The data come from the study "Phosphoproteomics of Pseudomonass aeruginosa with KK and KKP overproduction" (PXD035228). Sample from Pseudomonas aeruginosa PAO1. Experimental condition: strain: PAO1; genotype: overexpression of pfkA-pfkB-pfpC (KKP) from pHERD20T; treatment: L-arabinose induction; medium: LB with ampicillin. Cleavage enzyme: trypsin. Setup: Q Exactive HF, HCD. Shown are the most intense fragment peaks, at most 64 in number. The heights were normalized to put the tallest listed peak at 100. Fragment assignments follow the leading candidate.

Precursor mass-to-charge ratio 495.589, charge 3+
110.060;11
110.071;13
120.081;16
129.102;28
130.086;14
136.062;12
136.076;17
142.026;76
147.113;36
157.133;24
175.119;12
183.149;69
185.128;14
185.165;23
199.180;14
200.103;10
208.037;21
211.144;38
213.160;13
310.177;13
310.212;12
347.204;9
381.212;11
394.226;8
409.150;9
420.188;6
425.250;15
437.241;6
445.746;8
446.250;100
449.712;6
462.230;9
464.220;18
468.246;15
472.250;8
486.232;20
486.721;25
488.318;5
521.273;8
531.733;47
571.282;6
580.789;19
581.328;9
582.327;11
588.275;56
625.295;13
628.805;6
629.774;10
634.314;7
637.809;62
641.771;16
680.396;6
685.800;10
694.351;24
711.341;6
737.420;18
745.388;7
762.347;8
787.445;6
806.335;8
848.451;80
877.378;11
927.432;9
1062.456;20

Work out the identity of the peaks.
{"175.119": "y(1) +R", "347.204": "y(3) +TA", "462.230": "y(4) +D", "625.295": "y(5) +Y", "762.347": "y(6) +H", "877.378": "y(7) +D", "1062.456": "y(9) +GQ", "531.733": "y(9)^2", "588.275": "y(10)^2 +I", "637.809": "y(11)^2 +V", "694.351": "y(12)^2 +L", "211.144": "b(2) +PL", "310.212": "b(3) +V", "628.805": "y(11)-H2O^2", "183.149": "a(2)", "110.071": "imm. H", "136.076": "imm. Y"}

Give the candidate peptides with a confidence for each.
PLVIGQDHYDTAR
Estimated probability: 0.99

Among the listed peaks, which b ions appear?
b2 and b3.